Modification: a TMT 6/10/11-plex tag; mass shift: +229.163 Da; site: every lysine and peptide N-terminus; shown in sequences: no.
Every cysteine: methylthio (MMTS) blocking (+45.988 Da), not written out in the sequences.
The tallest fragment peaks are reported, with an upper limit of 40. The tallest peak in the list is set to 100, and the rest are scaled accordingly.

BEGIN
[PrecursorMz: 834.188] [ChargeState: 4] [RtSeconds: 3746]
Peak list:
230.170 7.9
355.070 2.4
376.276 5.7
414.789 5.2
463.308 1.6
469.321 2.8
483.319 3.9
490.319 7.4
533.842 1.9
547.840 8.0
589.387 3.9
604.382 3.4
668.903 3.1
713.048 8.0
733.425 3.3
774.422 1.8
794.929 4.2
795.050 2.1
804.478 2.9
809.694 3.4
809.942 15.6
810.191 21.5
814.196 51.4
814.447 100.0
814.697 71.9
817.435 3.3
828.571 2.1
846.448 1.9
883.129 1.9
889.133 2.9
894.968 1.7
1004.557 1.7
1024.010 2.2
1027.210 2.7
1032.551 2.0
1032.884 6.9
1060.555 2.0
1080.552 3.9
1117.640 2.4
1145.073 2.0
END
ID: KIQHELEEAEERADIAES[+79.9663]QVNK (low, 50%) or KLQHELEEAEERADIAES[+79.9663]QVNK (low, 50%)
Neutral mass: 3332.723 Da
What each peak is under the best match: 713.048 is b14^3 | 547.840 is b5^2 | 230.170 is intact tag | 490.319 is y2 | 376.276 is y1 | 414.789 is b3^2 | 589.387 is y3 | 483.319 is b4^2 | 604.382 is b6^2 | 809.694 is precursor-H3PO4^4 | 817.435 is b17^3 | 733.425 is b8^2 | 668.903 is b7^2 | 828.571 is b3 | 1060.555 is b14-NH3^2 | 774.422 is b16^3

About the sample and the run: Organism of origin: Mus musculus. Proteins were cut into peptides with trypsin. Note that the instrument was Orbitrap Fusion Lumos.